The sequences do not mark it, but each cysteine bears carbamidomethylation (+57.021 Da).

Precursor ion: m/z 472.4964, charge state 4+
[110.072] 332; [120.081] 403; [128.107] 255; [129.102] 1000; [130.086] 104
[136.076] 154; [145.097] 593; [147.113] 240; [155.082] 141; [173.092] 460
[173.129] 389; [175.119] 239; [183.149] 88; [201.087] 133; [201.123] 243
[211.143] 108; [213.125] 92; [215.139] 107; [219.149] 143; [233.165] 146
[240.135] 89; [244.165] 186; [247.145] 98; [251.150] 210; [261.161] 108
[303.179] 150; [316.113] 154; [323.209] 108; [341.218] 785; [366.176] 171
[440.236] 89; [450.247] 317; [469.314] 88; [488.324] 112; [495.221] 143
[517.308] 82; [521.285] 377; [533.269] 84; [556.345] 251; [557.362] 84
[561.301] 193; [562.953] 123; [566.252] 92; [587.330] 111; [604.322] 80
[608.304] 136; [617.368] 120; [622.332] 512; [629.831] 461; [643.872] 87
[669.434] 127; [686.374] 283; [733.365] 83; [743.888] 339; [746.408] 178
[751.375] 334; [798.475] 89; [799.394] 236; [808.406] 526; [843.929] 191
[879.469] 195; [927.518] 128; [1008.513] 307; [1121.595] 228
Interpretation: VTAEDLHLEKETAFQR
Match probability: 0.99
Mods: none; Precursor mass error: +1.6 ppm; Share of listed intensity explained: 62%; Bond coverage: 14 of 15; Observed mass: 1885.956 Da; Order taken from the database: V1-T2
Annotated peaks: 175.119 is y1, 303.179 is y2, 450.247 is y3, 521.285 is y4, 622.332 is y5, 751.375 is y6, 1121.595 is y9, 561.301 is y9^2, 629.831 is y10^2, 686.374 is y11^2, 743.888 is y12^2, 808.406 is y13^2, 843.929 is y14^2, 562.953 is y14^3, 201.123 is b2, 879.469 is b8, 440.236 is b8^2, 1008.513 is b9, 604.322 is y5-H2O, 733.365 is y6-H2O, 799.394 is y13-H2O^2, 173.129 is a2, 244.165 is a3, 145.097 is int. TA-CO, 155.082 is int. TA-H2O, 173.092 is int. TA, 201.087 is int. AE, 251.150 is int. LH, 316.113 is int. AED, 366.176 is int. DLH, 495.221 is int. EDLH, 110.072 is immonium H, 120.081 is immonium F

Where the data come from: Sample conditions: run type: standard. Fragment ions were generated by HCD. Material: synthetic peptides.